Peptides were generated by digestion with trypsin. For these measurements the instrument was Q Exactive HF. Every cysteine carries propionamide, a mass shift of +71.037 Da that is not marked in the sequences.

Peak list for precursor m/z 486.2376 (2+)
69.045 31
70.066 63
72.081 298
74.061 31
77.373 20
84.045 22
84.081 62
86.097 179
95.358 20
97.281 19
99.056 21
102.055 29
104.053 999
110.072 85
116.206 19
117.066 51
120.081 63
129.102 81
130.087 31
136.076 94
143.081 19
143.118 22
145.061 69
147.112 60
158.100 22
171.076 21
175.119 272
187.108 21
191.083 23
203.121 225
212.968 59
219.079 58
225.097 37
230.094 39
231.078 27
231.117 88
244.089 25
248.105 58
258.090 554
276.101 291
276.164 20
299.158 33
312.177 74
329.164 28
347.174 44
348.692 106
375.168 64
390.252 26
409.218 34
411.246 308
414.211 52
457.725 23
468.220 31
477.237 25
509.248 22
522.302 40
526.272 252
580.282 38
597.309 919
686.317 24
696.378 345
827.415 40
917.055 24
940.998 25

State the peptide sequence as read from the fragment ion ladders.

With a charge of 2+, the precursor at m/z 486.2376 amounts to 970.461 Da as a neutral molecule.

y series read C-terminus first; origin at water plus a proton (19.018):
y1 175.119: +156.101 = R
y2 312.177: +137.058 = H
y3 411.246: +99.069 = V
y4 526.272: +115.026 = D
y5 597.309: +71.037 = A
y6 696.378: +99.069 = V
y7 827.415: +131.037 = M
Difference between MH+ and the last y ion: 144.05 = a gap consistent with G + S

b-ion series, N-terminus onward, starting at 1.007 (a proton):
b2 145.061: +144.054 = a gap consistent with G + S
b3 276.101: +131.040 = M
b4 375.168: +99.067 = V

Result: [144.054]MVADVHR, incomplete where a mass is shown.

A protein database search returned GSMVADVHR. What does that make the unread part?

- GS: calculated 144.053, observed 144.054
Its calculated mass is 970.465 Da, and the precursor gives 970.461.

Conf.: almost certain
Annotation: 175.119 y1+; 312.177 y2+; 411.246 y3+; 526.272 y4+; 597.309 y5+; 299.158 y5++; 696.378 y6+; 348.692 y6++; 827.415 y7+; 414.211 y7++; 457.725 y8++; 145.061 b2+; 276.101 b3+; 375.168 b4+; 509.248 y4-NH3+; 580.282 y5-NH3+; 258.090 b3-H2O+; 117.066 a2+; 248.105 a3+; 347.174 a4+; 477.237 parent-H2O++; 191.083 internal SM-CO; 203.121 internal MV-CO; 219.079 internal SM; 231.117 internal MV; 72.081 immonium V; 104.053 immonium M; 110.072 immonium H